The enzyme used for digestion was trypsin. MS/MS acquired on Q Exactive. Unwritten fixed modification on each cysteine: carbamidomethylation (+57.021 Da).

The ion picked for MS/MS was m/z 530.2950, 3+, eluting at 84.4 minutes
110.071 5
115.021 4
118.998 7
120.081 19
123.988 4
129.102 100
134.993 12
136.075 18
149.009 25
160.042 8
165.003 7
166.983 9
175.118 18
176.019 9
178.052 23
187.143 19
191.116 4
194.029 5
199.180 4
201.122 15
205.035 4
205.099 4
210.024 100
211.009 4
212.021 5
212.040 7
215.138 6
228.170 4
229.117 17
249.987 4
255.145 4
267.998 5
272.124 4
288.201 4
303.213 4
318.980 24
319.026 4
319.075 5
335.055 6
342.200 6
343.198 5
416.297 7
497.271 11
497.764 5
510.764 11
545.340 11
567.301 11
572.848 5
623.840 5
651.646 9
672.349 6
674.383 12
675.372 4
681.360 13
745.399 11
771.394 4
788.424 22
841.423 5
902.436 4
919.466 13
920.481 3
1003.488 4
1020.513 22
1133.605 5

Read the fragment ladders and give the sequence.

The precursor at m/z 530.2950 with charge 3+ has a neutral mass of 1587.863 Da.

y ions in order from the C-terminus, measured from water plus a proton (19.018):
y1 175.118: +156.100 = R
y2 303.213: +128.095 = K
y3 416.297: +113.084 = L/I
y4 545.340: +129.043 = E
y5 674.383: +129.043 = E
y6 788.424: +114.041 = N
y7 919.466: +131.042 = M
y8 1020.513: +101.047 = T
y9 1133.605: +113.092 = L/I
Going from the last y ion to the whole peptide (MH+): 455.27 = a gap that this step does not resolve

Take a proton (1.007) as the start and read the b series from the N-terminus:
b2 228.170: +227.163 = tentatively K + V, order unknown
b3 343.198: +115.028 = D

b 343.198 plus y 1133.605 differs from the neutral mass plus two protons by 113.07 = L/I

So far the sequence reads <227.163>DLLTMNEELKR, with masses in place of the unread parts. Each L may be isoleucine.

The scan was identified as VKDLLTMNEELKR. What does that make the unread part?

227.163: VK, 227.163 by calculation
Calculated mass 1587.865 Da; observed 1587.863 Da.

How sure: confident
Peak identities: y1 (175.118), y2 (303.213), y3 (416.297), y4 (545.340), y5 (674.383), y6 (788.424), y7 (919.466), y8 (1020.513), y8++ (510.764), y9 (1133.605), y9++ (567.301), y10++ (623.840), y11++ (681.360), y12++ (745.399), y12+++ (497.271), b2 (228.170), b3 (343.198), y6-NH3 (771.394), y7-NH3 (902.436), y8-NH3 (1003.488), y11-H2O++ (672.349), internal DLL (342.200)